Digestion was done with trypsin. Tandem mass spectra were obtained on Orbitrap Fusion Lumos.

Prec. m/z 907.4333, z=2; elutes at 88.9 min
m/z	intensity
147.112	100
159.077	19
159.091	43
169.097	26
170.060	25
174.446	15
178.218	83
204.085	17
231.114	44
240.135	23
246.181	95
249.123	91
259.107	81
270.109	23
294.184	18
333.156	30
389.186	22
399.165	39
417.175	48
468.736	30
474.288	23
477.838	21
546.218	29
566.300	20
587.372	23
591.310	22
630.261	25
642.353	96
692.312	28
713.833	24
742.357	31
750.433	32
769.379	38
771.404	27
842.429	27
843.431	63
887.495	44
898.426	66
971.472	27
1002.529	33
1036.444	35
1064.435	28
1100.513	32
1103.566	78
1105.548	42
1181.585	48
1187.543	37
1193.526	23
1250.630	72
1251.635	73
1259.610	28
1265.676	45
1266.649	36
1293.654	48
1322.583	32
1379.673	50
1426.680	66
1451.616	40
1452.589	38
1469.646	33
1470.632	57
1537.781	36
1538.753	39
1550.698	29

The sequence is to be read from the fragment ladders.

Precursor m/z = 907.4333, charge = 2+, neutral mass = 1812.852 Da.

y series from the C-terminal end, starting value H2O + H+ (19.018):
y1 147.112: +128.094 = K
y2 246.181: +99.069 = V
y4 474.288: +228.107 = a gap, perhaps D + L/I, or E + V, or M + P
y5 587.372: +113.084 = L/I
y6 750.433: +163.061 = Y
y7 887.495: +137.062 = H
y8 1002.529: +115.034 = D
y9 1103.566: +101.037 = T
y10 1250.630: +147.064 = F
y11 1379.673: +129.043 = E
Last y -> MH+ (whole peptide): 434.19 = an unresolved gap

So far the sequence reads <gap 434.19>EFTDHYL<gap 228.107>VK, with masses in place of the unread parts. Any L could be I.

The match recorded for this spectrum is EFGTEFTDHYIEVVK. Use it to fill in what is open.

The gap of 434.19 is EFGT, calculated 434.180.
The gap of 228.107 is EV, calculated 228.111.
The peptide's calculated mass is 1812.857 Da.

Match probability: 0.99
Assigned peaks:
y1	147.112
int(GT)	159.077
y2	246.181
a2	249.123
b2-18	259.107
b4-18	417.175
y4	474.288
b5-18	546.218
y5	587.372
y6	750.433
y13^2	769.379
y7	887.495
precursor-18^2	898.426
y8	1002.529
b9	1064.435
y9	1103.566
y10	1250.630
y10+i	1251.635
b11-18	1322.583
y11	1379.673
b12-18	1451.616
b12	1469.646
y13	1537.781
b13-18	1550.698